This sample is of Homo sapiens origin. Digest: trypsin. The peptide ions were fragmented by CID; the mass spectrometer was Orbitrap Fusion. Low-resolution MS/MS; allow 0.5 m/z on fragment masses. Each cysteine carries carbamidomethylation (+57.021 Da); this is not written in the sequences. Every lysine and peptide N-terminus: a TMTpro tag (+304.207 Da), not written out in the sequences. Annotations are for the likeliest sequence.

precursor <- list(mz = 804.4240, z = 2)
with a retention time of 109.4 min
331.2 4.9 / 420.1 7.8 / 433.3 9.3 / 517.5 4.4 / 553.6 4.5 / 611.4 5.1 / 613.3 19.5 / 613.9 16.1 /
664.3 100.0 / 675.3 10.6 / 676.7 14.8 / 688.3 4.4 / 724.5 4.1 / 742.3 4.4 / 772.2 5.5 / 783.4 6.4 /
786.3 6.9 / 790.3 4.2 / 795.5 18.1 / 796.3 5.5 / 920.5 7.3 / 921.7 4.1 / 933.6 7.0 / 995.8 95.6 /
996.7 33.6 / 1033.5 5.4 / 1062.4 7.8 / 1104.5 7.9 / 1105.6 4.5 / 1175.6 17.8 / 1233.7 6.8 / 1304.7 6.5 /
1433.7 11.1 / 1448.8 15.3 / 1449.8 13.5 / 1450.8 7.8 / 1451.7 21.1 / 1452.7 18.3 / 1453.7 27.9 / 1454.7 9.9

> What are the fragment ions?
  688.3 y6
  933.6 y8 +MN
  1062.4 y9 +E
  1175.6 y10 +L
  433.3 b1 +Q
  675.3 b3 +LE
  920.5 b5 +MN
  1033.5 b6 +L
  1104.5 b7 +A
  1233.7 b8 +E
  1304.7 b9 +A
  1433.7 b10 +E
  795.5 prec-18^2+
  1105.6 b7 iso1

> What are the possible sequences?
#1 QLEMNLAEAER - 0.99

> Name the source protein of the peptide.
Golgin subfamily B member 1 (GOLGB1, Q14789), residues 768 to 778.

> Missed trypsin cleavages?
None present.

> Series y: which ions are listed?
y6, y8, y9 and y10.